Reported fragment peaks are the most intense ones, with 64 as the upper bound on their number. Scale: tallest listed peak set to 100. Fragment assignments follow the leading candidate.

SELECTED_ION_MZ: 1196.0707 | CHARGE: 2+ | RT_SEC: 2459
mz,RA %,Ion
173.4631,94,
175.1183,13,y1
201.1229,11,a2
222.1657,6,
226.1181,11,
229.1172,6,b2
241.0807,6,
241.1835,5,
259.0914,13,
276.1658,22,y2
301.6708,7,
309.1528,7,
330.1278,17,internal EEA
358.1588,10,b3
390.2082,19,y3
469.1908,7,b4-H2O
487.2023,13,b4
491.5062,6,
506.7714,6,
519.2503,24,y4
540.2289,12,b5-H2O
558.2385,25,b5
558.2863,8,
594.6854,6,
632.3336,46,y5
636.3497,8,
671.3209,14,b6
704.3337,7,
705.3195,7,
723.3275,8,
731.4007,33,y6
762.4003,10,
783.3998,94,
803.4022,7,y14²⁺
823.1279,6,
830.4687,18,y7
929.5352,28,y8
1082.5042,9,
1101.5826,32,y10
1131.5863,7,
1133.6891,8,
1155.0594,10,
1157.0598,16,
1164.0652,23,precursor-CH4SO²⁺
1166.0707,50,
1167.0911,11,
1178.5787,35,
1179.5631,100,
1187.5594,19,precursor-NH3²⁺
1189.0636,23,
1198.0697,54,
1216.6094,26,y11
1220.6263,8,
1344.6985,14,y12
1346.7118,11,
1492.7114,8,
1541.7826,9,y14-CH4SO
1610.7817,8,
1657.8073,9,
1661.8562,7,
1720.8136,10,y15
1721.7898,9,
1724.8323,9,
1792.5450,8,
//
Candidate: EVEEAIDNM(ox)KDGDVVVLENTR
Est. probability: 0.99
Not ruled out: -
Modified residues: oxidation on M9
Formula: C98H163N27O40S
Calculated monoisotopic mass: 2390.1271 Da
Error: -0.1 ppm
Share of listed intensity explained: 39%
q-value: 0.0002
Stretches of unproven order: E1-V2, N8-M9, G12-D13

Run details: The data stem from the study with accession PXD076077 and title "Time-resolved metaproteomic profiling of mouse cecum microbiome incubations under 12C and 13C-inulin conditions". The enzyme used for digestion was trypsin. The mass spectrometer used was Orbitrap Fusion, with HCD as the fragmentation method.